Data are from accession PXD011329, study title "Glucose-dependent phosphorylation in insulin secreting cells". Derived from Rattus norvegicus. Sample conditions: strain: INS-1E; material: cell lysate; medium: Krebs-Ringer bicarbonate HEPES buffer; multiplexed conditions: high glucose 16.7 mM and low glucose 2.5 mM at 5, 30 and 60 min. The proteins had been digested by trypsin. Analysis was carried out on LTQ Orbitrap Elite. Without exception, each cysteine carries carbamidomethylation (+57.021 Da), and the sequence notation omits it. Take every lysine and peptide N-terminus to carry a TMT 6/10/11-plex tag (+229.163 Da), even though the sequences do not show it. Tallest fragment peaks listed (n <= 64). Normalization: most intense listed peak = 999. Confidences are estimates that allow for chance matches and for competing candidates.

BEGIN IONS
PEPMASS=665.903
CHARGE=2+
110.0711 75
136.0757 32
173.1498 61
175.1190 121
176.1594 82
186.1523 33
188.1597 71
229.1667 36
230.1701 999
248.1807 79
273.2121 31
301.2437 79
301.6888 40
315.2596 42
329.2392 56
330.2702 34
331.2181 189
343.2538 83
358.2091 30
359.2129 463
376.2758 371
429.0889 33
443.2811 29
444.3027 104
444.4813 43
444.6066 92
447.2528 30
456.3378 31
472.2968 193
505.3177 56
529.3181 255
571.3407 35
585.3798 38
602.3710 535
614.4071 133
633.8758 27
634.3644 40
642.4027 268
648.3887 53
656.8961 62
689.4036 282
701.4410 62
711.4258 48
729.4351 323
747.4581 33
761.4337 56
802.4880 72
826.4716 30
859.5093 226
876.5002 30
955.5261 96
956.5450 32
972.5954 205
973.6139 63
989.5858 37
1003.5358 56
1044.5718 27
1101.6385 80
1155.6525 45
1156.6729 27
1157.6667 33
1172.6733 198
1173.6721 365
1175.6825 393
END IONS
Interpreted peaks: y1 (376.2758); y2 (505.3177); y3 (602.3710); y4 (689.4036); y5 (802.4880); y6 (859.5093); y7 (972.5954); b1 (359.2129); b2 (472.2968); b3 (529.3181); b4 (642.4027); b5 (729.4351); b7 (955.5261); b5-H2O (711.4258); a1 (331.2181); a2 (444.3027); a4 (614.4071); a5 (701.4410); parent-H2O++ (656.8961); tag ion (230.1701)
Peptide candidates:
1) ELGLSPEK, probability 99%
Monoisotopic mass: 1329.7910 Da | Share of listed intensity explained: 63% | Residues the ladder does not order: none